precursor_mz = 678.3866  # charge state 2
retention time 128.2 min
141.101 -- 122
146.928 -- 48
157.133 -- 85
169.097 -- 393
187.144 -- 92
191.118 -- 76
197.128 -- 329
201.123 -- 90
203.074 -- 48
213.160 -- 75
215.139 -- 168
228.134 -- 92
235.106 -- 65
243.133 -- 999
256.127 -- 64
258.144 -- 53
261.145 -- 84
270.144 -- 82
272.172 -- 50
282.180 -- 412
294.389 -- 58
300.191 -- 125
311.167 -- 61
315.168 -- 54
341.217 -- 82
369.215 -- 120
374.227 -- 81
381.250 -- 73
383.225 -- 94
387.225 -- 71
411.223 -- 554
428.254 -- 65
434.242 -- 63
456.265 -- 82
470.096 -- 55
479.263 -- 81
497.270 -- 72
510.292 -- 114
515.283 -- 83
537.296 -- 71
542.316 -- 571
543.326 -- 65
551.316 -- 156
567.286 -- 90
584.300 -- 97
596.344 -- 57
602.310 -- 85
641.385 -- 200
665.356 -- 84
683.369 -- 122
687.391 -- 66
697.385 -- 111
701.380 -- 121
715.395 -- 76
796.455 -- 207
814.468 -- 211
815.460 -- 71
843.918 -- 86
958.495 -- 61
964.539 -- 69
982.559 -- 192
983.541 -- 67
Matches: {"ISSVQSIVPALEI": "secure"}
Mods: none
Elemental formula: C61H106N14O20
Error: -8.9 ppm
Share of listed intensity explained: 69%
Neutral mass: 1354.759 Da
Termini: one end was not made by the enzyme
Residues the ladder does not order: I1-S2, S3-V4, P9-A10, E12-I13
Fragment assignments:
internal-PA-CO	141.101
internal-PA	169.097
internal-VP	197.128
b2	201.123
internal-IV	213.160
internal-VQ	228.134
y2-H2O	243.133
y2	261.145
b3-H2O	270.144
internal-PAL	282.180
internal-SIV	300.191
internal-SVQ	315.168
b4-H2O	369.215
y3	374.227
internal-IVPA	381.250
b4	387.225
internal-PALE	411.223
b5-H2O	497.270
b5	515.283
y5	542.316
b6-H2O	584.300
b6	602.310
y6	641.385
b7-H2O	697.385
b7	715.395
b8-H2O	796.455
b8	814.468
b10-H2O	964.539
b10	982.559

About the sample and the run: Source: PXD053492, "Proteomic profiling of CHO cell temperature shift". This one is from Cricetulus griseus. Conditions of this sample: strain: CHO-K1 (monoclonal antibody producing); material: cells; medium: SFM-II; treatment: temperature shift to 31 °C. Proteolysis was carried out with trypsin. Fragmentation: HCD; instrument: Orbitrap Eclipse.